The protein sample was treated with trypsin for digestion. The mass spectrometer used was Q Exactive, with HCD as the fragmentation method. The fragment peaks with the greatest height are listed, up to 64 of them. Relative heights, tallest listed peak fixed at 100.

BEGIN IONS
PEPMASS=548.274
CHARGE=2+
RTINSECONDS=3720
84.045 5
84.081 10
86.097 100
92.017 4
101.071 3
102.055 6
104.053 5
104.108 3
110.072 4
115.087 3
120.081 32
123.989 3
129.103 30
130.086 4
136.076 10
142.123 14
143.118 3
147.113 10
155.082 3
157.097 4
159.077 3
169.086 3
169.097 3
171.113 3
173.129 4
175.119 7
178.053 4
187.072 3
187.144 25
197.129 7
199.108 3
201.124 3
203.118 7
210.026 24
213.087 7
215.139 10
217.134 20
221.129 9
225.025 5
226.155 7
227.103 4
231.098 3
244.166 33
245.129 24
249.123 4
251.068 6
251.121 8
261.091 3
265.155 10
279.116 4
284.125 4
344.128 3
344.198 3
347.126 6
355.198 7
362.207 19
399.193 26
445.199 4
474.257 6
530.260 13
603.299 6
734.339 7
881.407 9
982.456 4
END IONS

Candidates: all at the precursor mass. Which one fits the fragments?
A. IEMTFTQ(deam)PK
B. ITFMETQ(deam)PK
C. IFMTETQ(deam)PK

Option B. A count of matched b and y ions gives 4 for A, 9 for B and 5 for C.

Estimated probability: 0.95
Peak assignments: 84.045 is immonium E-H2O | 84.081 is immonium K-NH3 | 86.097 is immonium L/I | 102.055 is immonium E | 104.053 is immonium M | 120.081 is immonium F | 129.103 is y1-H2O | 130.086 is y1-NH3 | 147.113 is y1 | 187.144 is a2 | 197.129 is b2-H2O | 199.108 is int Q(deam)P-CO | 213.087 is int ET-H2O | 215.139 is b2 | 221.129 is int TF-CO | 226.155 is y2-H2O | 227.103 is int Q(deam)P | 231.098 is int ET | 244.166 is y2 | 249.123 is int TF | 251.121 is int FM-CO | 261.091 is int ME | 279.116 is int FM | 344.198 is b3-H2O | 355.198 is y3-H2O | 362.207 is b3 | 474.257 is y4 | 603.299 is y5 | 734.339 is y6 | 881.407 is y7 | 982.456 is y8